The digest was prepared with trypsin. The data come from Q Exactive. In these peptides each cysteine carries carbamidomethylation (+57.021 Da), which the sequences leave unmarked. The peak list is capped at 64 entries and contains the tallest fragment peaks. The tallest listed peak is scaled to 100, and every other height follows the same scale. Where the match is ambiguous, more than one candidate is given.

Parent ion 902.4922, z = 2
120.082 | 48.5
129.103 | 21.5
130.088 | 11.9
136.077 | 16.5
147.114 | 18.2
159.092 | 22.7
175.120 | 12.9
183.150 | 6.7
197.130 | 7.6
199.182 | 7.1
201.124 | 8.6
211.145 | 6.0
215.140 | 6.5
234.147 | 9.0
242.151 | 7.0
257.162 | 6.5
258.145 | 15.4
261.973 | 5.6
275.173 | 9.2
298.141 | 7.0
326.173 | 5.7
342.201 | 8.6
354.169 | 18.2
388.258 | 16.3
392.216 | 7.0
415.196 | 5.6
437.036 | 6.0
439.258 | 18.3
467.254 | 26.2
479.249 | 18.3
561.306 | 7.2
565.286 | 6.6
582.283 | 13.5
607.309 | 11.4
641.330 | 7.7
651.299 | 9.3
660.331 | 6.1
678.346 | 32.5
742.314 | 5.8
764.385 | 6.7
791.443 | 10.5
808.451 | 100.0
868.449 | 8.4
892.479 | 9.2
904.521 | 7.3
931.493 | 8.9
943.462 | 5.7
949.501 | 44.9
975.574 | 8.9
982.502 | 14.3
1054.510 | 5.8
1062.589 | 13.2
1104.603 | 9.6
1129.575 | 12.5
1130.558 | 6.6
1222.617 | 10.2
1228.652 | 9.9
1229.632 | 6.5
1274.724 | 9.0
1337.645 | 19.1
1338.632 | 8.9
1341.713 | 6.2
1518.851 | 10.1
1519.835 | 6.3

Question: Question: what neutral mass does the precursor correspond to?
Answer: That works out to 1802.970 Da: (m/z − 1.00728) × 2.

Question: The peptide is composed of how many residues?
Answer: It contains 17 residues.

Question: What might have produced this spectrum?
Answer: TSPPFGLEAGVNFVLQK (confidence 0.99)

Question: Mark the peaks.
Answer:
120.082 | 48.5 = immonium F
129.103 | 21.5 = y1-H2O
130.088 | 11.9 = y1-NH3
136.077 | 16.5 = none
147.114 | 18.2 = y1
159.092 | 22.7 = none
175.120 | 12.9 = none
183.150 | 6.7 = none
197.130 | 7.6 = none
199.182 | 7.1 = none
201.124 | 8.6 = none
211.145 | 6.0 = none
215.140 | 6.5 = none
234.147 | 9.0 = none
242.151 | 7.0 = none
257.162 | 6.5 = y2-H2O
258.145 | 15.4 = a3
261.973 | 5.6 = none
275.173 | 9.2 = y2
298.141 | 7.0 = none
326.173 | 5.7 = none
342.201 | 8.6 = none
354.169 | 18.2 = none
388.258 | 16.3 = y3
392.216 | 7.0 = none
415.196 | 5.6 = none
437.036 | 6.0 = none
439.258 | 18.3 = none
467.254 | 26.2 = none
479.249 | 18.3 = none
561.306 | 7.2 = none
565.286 | 6.6 = none
582.283 | 13.5 = none
607.309 | 11.4 = none
641.330 | 7.7 = int PPFGLE
651.299 | 9.3 = none
660.331 | 6.1 = none
678.346 | 32.5 = none
742.314 | 5.8 = none
764.385 | 6.7 = none
791.443 | 10.5 = none
808.451 | 100.0 = y15++
868.449 | 8.4 = none
892.479 | 9.2 = none
904.521 | 7.3 = y8
931.493 | 8.9 = none
943.462 | 5.7 = none
949.501 | 44.9 = none
975.574 | 8.9 = y9
982.502 | 14.3 = none
1054.510 | 5.8 = none
1062.589 | 13.2 = none
1104.603 | 9.6 = y10
1129.575 | 12.5 = none
1130.558 | 6.6 = none
1222.617 | 10.2 = none
1228.652 | 9.9 = none
1229.632 | 6.5 = none
1274.724 | 9.0 = y12
1337.645 | 19.1 = none
1338.632 | 8.9 = none
1341.713 | 6.2 = none
1518.851 | 10.1 = y14
1519.835 | 6.3 = none

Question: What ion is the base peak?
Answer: Ion y15++ is the peak at m/z 808.451: the last 15 residues (PPFGLEAGVNFVLQK), charge 2+.